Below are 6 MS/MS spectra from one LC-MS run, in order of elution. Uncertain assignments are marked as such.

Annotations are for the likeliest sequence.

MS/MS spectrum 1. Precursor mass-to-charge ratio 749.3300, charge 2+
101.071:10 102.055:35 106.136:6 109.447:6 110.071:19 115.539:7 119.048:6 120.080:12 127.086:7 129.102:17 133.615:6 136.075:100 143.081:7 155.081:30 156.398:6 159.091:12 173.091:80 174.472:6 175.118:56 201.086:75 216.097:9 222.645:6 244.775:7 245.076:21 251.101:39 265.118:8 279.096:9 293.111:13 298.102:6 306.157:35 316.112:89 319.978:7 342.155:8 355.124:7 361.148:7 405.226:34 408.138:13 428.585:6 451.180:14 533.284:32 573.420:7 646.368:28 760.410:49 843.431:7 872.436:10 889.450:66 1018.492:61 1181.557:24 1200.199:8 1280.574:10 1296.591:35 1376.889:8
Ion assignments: immonium Q 101.071 | immonium E 102.055 | immonium Y 136.075 | a2 173.091 | y1 175.118 | b2 201.086 | int(ED) 245.076 | int(DY-CO) 251.101 | int(YE-CO) 265.118 | int(DY) 279.096 | int(YE) 293.111 | b3-H2O 298.102 | y2 306.157 | b3 316.112 | y3 405.226 | int(EDY) 408.138 | y4 533.284 | y5 646.368 | y6 760.410 | y7 889.450 | y8 1018.492 | y9 1181.557 | y10 1296.591
Proposed sequence: AEDYEENLQVMR with an M+1 precursor (prob. 90%)
Chemical formula: C62H97N17O24S

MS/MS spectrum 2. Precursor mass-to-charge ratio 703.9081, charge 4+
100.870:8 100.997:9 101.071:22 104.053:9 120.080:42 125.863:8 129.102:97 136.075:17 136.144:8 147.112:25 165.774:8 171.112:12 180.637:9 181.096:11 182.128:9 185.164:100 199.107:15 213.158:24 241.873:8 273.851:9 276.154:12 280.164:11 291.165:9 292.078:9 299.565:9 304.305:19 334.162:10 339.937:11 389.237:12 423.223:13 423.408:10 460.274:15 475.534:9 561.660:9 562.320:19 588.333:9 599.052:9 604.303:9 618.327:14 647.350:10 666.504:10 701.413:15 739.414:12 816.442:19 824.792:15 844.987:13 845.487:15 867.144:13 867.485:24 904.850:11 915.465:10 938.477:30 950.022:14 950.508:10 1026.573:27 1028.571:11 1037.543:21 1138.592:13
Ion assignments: immonium Q 101.071 | y1-H2O 129.102 | y1 147.112 | a2 185.164 | b2 213.158 | y2 276.154 | y3 389.237 | int(PPLD) 423.223 | y4 460.274 | y10++ 562.320 | y5 588.333 | y6 701.413 | y7 816.442 | b16++ 844.987 | b16++ isotope 845.487 | y24+++ 867.144 | y24+++ isotope 867.485 | y25+++ 904.850 | y9 1026.573
Proposed sequence: VLKDLPRVEGRPGASLPPLDLQALEK with an M+1 precursor (prob. 90%)
Chemical formula: C126H215N35O37 | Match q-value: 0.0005

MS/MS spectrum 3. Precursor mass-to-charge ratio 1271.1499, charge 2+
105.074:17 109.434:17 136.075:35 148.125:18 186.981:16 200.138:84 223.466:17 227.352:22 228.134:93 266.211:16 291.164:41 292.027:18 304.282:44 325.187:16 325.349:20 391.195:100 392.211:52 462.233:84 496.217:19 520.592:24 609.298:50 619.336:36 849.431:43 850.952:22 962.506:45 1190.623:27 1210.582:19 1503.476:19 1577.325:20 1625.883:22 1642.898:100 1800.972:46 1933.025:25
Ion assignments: immonium Y 136.075 | a2 200.138 | b2 228.134 | y3 291.164 | int(PVQ) 325.187 | b3 391.195 | y4 392.211 | b4 462.233 | b5 609.298 | y6 619.336 | y8 849.431 | y9 962.506 | y11 1190.623 | y15-NH3 1625.883 | y15 1642.898 | y17 1800.972
Proposed sequence: NIYAFMGTPVQKLDLTENLTGSK with an M+1 precursor (prob. 99%)
Chemical formula: C113H182N28O36S | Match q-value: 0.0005

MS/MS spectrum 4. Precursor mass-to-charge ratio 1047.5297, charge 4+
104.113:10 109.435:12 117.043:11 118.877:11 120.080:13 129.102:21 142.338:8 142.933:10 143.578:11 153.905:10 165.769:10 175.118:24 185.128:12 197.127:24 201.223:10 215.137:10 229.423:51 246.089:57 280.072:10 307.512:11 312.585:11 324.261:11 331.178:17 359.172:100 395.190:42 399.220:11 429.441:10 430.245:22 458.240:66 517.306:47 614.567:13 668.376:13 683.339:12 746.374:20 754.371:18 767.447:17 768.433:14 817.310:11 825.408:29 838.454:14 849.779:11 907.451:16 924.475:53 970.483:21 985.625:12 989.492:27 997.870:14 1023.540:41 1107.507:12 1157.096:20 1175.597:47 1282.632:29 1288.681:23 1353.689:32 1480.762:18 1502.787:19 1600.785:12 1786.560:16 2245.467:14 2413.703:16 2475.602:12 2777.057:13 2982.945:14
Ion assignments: y1 175.118 | int(LA) 185.128 | int(VP) 197.127 | b2 246.089 | a3 331.178 | b3 359.172 | int(PPAE) 395.190 | a4 430.245 | b4 458.240 | y5 517.306 | b6 668.376 | y7 746.374 | b7 767.447 | y9 989.492 | y22++ 1157.096 | y11 1175.597 | b12 1282.632 | y12 1288.681 | b14 1480.762 | y14 1502.787
Proposed sequence: MNIVPIVNTNDAVVPPAEPNSDLQGVN[Deamidated]VISVKDNDSLAAR (prob. 60%); MNIVPIVNTNDAVVPPAEPNSDLQGVNVISVKDNDSLAAR with an M+1 precursor (prob. 10%); MNIVPIVNTNDAVVPPAEPN[Deamidated]SDLQGVNVISVKDNDSLAAR (prob. 10%); MNIVPIVNTNDAVVPPAEPNSDLQ[Deamidated]GVNVISVKDNDSLAAR (prob. 5%); anything else (prob. 15%)

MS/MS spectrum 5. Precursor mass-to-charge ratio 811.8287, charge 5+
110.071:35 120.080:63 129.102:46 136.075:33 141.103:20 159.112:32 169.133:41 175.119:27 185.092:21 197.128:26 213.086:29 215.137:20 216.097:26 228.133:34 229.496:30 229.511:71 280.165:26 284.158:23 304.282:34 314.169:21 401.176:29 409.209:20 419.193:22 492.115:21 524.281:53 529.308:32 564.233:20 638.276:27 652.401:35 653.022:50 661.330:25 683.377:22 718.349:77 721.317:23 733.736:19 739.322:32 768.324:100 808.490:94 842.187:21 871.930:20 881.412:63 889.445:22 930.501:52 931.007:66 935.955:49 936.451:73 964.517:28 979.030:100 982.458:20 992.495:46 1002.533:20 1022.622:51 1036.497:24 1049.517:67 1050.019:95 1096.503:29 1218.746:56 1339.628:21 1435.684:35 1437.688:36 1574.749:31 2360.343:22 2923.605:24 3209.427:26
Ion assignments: immonium H 110.071 | immonium F 120.080 | y1-H2O 129.102 | immonium Y 136.075 | int(PV-CO) 169.133 | int(PV) 197.128 | int(IT) 215.137 | int(TN) 216.097 | int(NL) 228.133 | b3 401.176 | int(PPVD) 409.209 | int(PAQLN) 524.281 | b4 564.233 | int(PPVDND) 638.276 | y5 652.401 | y18+++ 653.022 | b6 768.324 | y7 808.490 | b15++ 871.930 | b7 881.412 | y17++ 930.501 | y17++ isotope 931.007 | b16++ 935.955 | b16++ isotope 936.451 | y18++ 979.030 | b8 982.458 | b17++ 992.495 | y9 1022.622 | b18++ 1049.517 | b18++ isotope 1050.019 | b9 1096.503 | y11 1218.746 | b12 1437.688 | b13 1574.749
Proposed sequence: REDYFGITNLVEHPAQLNPPVDNDTPVTLGVYLTKK with an M+1 precursor (prob. 85%); REDYFGITNLVEHPAQLN[Deamidated]PPVDNDTPVTLGVYLTKK (prob. 5%)
Chemical formula: C183H285N47O57 | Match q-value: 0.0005

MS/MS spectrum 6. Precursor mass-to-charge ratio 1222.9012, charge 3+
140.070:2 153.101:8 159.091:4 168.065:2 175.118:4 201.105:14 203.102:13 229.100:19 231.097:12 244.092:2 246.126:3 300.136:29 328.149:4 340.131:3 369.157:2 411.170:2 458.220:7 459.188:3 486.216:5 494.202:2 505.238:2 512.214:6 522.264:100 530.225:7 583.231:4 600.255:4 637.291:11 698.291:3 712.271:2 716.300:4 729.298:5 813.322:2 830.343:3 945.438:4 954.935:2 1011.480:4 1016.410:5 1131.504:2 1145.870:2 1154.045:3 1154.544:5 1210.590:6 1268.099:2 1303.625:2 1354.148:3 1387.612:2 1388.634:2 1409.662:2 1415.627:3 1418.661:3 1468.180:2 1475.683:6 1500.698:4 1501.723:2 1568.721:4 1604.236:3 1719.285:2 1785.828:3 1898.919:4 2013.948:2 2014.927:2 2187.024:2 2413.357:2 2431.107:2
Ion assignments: immonium W 159.091 | y1 175.118 | int(PM-CO) 201.105 | a2 203.102 | int(PM) 229.100 | b2 231.097 | int(NE) 244.092 | int(PMA) 300.136 | b3 328.149 | b4 459.188 | int(PMAW) 486.216 | y4-NH3 505.238 | b5-H2O 512.214 | y4 522.264 | b5 530.225 | int(PMAWN) 600.255 | y5 637.291 | b6-H2O 698.291 | b6 716.300 | int(PMAWNE) 729.298 | b7-NH3 813.322 | b7 830.343 | y17++ 954.935 | y18++ 1011.480 | y31+++ 1145.870 | y21++ 1154.045 | y21++ isotope 1154.544 | y22++ 1210.590 | y23++ 1268.099 | y24++ 1303.625 | y25++ 1354.148 | y26-H2O++ 1409.662 | y26++ 1418.661 | y27++ 1475.683 | y28++ 1568.721 | y29++ 1604.236
Proposed sequence: TEPMAWNETADLGLDIGAQGEPLGYRQDDPSYR with an M+1 precursor (prob. 90%)
Chemical formula: C158H237N43O56S

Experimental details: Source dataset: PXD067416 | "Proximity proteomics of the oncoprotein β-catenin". The sample was taken from Homo sapiens. The digestion used trypsin. Acquired on LTQ Orbitrap Velos with HCD.